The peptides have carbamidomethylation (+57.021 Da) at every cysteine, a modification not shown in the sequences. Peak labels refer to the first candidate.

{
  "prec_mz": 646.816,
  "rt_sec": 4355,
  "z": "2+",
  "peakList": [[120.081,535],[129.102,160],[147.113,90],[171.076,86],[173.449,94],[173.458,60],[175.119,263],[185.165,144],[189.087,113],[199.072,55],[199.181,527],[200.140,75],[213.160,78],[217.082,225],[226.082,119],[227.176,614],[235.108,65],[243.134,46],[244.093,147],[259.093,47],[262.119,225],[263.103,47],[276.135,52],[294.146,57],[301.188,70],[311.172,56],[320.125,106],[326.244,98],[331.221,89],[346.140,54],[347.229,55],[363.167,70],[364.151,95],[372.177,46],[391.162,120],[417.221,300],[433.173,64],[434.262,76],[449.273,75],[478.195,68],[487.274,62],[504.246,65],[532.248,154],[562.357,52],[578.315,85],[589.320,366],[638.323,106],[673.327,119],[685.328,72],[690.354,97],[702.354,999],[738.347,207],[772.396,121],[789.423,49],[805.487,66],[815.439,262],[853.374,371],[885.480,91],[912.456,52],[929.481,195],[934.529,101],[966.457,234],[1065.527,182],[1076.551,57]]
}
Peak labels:
- y1, 175.12
- y3, 417.22
- y4, 532.25
- y6, 702.35
- y7, 815.44
- y8, 929.48
- y9, 1076.55
- b2, 217.08
- b3, 364.15
- b4, 478.20
- y6-NH3, 685.33
- y8-NH3, 912.46
- b2-H2O, 199.07
- b3-H2O, 346.14
- a2, 189.09
- immonium F, 120.08
Top hit: TDFNIGLDNQR 99%
Chemical formula: C54H85N17O20; Calculated mass: 1291.6157 Da; Bonds covered: 7 of 10; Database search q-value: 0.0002; Protein's organism: Fusobacterium nucleatum

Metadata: The sample under study is from Fusobacterium nucleatum subsp. nucleatum ATCC 23726. enzyme=trypsin. Spectra were acquired by HCD fragmentation; the instrument was Orbitrap Fusion.